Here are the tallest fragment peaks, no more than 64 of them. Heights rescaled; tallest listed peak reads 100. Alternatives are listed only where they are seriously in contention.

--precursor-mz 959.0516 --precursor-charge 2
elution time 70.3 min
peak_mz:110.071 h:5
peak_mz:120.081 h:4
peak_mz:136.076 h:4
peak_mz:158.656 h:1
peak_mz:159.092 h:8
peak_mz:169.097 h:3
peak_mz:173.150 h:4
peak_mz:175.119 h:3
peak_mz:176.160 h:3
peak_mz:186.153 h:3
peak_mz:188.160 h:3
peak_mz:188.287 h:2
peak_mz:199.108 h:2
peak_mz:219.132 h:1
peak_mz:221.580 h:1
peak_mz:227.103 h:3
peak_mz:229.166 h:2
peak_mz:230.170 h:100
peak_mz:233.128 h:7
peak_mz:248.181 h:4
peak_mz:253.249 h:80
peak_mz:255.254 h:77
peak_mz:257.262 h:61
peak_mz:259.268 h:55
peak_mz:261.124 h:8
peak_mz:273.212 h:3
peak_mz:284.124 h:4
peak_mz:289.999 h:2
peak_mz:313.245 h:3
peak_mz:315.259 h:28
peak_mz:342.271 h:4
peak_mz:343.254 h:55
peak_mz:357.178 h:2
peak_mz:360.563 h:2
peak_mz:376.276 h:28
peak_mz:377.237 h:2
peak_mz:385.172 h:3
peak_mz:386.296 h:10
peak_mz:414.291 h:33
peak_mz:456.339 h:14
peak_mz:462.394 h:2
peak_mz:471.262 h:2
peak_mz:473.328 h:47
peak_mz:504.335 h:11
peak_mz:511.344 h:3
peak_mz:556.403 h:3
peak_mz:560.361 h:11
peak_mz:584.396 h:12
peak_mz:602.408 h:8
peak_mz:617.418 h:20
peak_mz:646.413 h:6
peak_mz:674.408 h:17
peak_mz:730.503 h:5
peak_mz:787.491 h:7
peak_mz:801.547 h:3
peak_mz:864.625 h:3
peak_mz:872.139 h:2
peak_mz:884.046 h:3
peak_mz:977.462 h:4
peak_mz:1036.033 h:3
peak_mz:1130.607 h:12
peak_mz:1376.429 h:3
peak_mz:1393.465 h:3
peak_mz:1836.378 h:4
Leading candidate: [TMT6plex]-LAPYLPEGTWSPK[TMT6plex]
Reliability: 99%
Mods: a TMT 6/10/11-plex tag on the N-terminus and a TMT 6/10/11-plex tag on K13
Elemental formula: C86[13C]8H143N17[15N]2O23
Bond coverage: 8 of 12
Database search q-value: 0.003
Protein match: Regulatory particle non-ATPase (KIW84_070623, A0A9D4ZTU3)
Residues: 225-237
Protein's organism: Pisum sativum
Neutral mass: 1916.089 Da
Annotation: {"whole tag": 230.17, "b1": 343.25, "y2": 473.33, "b2": 414.29, "y1": 376.28, "a1": 315.26, "b4": 674.41, "y8": 1130.61, "y3": 560.36, "a2": 386.30, "Imm-W": 159.09, "b5": 787.49, "a4": 646.41, "Imm-Y": 136.08, "internal PEG": 284.12, "b3": 511.34, "internal PEGT": 385.17, "internal PYLP": 471.26}

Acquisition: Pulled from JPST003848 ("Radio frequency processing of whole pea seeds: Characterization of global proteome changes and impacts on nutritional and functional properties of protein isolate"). Origin (species): Lathyrus oleraceus subsp. oleraceus. Experimental condition: material: seed protein isolate. Digested with trypsin. The instrument used was Q Exactive.